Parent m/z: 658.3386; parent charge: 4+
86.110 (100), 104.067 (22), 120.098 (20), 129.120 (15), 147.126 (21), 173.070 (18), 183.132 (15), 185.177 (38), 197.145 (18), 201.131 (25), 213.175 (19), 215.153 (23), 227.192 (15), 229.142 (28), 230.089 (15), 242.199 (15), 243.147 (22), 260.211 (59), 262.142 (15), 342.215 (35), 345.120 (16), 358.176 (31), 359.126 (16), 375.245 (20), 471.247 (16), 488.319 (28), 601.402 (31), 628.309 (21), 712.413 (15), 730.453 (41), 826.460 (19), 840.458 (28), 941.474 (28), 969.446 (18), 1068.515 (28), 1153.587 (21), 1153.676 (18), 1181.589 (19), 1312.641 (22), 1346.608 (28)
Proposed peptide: VIDENIRPMLMMDGGDLEILDIK
Reliability: highly likely
Other candidates: none
Modifications: none
Molecular formula: C113H192N28O37S3
Calculated monoisotopic mass: 2629.3165 Da
Mass error: +3.3 ppm
Explained intensity: 24%
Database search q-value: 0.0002
Observed mass: 2629.325 Da
Order not fixed by the main ion series: V1-R7, P8-M9, M12-L17, L20-K23
Marked peaks: 471.247 [y8-17^2] | 488.319 [y4] | 601.402 [y5] | 712.413 [y6-18] | 730.453 [y6] | 826.460 [y7-17] | 840.458 [b7] | 1068.515 [b9] | 1181.589 [b10] | 1312.641 [b11]

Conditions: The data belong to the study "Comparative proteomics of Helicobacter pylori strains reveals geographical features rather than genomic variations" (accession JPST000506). Protease for the digest: trypsin.